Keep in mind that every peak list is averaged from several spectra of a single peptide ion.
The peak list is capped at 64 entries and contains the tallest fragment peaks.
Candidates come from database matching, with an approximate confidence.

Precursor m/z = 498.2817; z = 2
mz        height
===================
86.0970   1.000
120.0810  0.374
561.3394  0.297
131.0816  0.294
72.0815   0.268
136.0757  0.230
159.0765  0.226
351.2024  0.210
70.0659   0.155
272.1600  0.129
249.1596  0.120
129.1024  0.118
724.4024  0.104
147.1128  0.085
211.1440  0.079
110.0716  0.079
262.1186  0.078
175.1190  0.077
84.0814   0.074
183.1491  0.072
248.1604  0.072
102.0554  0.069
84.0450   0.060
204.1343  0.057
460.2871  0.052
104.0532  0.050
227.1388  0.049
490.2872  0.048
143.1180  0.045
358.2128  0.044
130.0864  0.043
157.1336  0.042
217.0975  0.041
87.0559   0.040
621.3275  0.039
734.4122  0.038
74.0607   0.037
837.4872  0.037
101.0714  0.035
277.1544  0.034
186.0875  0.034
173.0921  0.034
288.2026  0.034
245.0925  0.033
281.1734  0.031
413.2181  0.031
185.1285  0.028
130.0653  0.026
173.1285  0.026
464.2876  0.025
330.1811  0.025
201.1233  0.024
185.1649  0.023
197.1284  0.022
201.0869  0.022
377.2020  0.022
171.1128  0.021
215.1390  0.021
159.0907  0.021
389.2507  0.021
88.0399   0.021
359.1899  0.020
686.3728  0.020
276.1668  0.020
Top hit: SALYPIFGK
Confidence: 99%
Runners-up: none in contention
Bonds covered: 7 of 8
Protein: High-affinity choline transport protein (betT, P0ABC9)
Position in protein: 176-184
Annotated peaks: {"147.1128": "y1", "204.1343": "y2", "351.2024": "y3", "464.2876": "y4", "561.3394": "y5", "281.1734": "y5^2", "724.4024": "y6", "837.4872": "y7", "159.0765": "b2", "272.1600": "b3", "129.1024": "y1-H2O", "130.0864": "y1-NH3", "131.0816": "a2", "157.1336": "int(AL-CO)", "183.1491": "int(PI-CO)", "185.1285": "int(AL)", "211.1440": "int(PI)", "249.1596": "int(LY-CO)", "277.1544": "int(LY)", "358.2128": "int(PIF)", "70.0659": "immonium P", "84.0814": "immonium K-NH3", "86.0970": "immonium L/I", "120.0810": "immonium F", "136.0757": "immonium Y"}

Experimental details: Species: Escherichia coli. Tandem mass spectra were obtained by HCD.